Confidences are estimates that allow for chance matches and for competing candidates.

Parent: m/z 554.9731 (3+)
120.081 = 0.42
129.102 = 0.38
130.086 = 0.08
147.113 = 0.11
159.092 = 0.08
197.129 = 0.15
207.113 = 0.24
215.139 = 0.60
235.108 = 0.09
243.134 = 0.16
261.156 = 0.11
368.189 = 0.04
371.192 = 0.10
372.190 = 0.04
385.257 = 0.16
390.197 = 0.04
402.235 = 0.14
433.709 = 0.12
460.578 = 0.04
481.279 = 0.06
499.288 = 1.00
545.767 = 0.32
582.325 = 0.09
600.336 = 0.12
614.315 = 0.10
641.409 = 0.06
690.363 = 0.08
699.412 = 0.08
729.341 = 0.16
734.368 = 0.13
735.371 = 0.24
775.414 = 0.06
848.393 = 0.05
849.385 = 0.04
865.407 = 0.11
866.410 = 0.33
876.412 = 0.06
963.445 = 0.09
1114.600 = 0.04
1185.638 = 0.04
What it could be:
- IGIGHAGEWTQKPLR (90%)
Mods: none
Calculated mass: 1661.9002 Da
Precursor mass error: -1.6 ppm
Share of listed intensity explained: 13%
From protein: DNA-3-methyladenine glycosylase (Mpg, Q04841)
Species: Mus musculus
Measured neutral mass: 1661.897 Da
Marked peaks: 385.257 y3 | 641.409 y5 | 1114.600 y9 | 1185.638 y10 | 690.363 y12++ | 460.578 y12+++ | 775.414 y14++ | 735.371 b8 | 368.189 b8++ | 159.092 W immonium
Probable second peptide in the scan: LKGEATVSFDDPPSAK [z=3] - 147.113 y1 | 402.235 y4 | 499.288 b5 | 600.336 b6 | 614.315 y6 | 729.341 y7 | 876.412 y8 | 963.445 y9

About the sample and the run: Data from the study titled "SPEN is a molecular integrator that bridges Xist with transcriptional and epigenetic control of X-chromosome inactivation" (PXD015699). Species of origin: Mus musculus. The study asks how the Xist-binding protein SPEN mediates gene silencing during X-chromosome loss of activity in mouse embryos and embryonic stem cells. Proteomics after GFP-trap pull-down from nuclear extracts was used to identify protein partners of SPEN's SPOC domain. Experimental condition: material: nuclear extract; extract: GFP-trap immunoprecipitate. The digest was prepared with trypsin. Fragmentation was carried out by HCD, with Q Exactive HF-X as the instrument.